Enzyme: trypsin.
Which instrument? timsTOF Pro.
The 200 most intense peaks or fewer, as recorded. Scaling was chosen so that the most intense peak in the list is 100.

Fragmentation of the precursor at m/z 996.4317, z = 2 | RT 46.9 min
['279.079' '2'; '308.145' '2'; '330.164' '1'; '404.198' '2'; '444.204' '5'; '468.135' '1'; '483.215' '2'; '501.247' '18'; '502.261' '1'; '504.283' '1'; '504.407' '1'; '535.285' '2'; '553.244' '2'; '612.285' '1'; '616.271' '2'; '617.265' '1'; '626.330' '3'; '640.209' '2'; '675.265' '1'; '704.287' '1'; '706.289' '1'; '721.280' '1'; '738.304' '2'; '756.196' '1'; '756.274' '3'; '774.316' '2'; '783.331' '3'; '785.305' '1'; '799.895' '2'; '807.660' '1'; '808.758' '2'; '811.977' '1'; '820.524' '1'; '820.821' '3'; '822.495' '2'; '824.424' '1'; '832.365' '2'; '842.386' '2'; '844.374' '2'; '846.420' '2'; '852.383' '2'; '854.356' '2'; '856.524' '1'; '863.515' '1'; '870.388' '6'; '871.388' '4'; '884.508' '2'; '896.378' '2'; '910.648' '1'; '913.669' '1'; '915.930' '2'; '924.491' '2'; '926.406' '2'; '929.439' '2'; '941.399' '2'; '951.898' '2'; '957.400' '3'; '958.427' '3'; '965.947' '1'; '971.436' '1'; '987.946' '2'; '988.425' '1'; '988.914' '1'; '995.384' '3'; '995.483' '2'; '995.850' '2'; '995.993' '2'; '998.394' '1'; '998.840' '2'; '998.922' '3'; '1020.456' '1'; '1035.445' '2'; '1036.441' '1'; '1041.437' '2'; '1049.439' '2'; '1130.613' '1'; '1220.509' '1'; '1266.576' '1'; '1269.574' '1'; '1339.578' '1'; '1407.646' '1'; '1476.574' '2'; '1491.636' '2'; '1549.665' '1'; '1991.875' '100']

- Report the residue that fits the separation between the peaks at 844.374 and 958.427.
  The two peaks differ by 114.053; this matches asparagine (N), residue mass 114.043.

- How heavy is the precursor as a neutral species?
  Taking the proton mass 1.00728 off the m/z and then multiplying by 2 gives 1990.849 Da.

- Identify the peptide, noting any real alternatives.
  TVENGSDALM[Oxidation]NLDDPPC[Carbamidomethyl]K, probability 99%

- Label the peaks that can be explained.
  404.198 y3 +PC[Carbamidomethyl]K | 501.247 y4 +P | 616.271 y5 +D | 844.374 y7 +LD | 958.427 y8 +N | 553.244 y9 2+ +M[Oxidation] | 896.378 y16 2+ | 330.164 b3 +TVE | 444.204 b4 +N | 774.316 b8 | 1491.636 b14 | 941.399 y8-NH3 | 483.215 b5-H2O | 870.388 b9-NH3 | 871.388 b9-NH3 iso1

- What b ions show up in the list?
  b3, b4, b8 and b14.

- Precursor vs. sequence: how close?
  The calculated m/z is 996.4379, so the error is -6.2 ppm.

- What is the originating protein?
  DAB adaptor protein 2 (DAB2, F1N371), residues 188 to 205.

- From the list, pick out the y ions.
  y3, y4, y5, y7, y8, y9 and y16.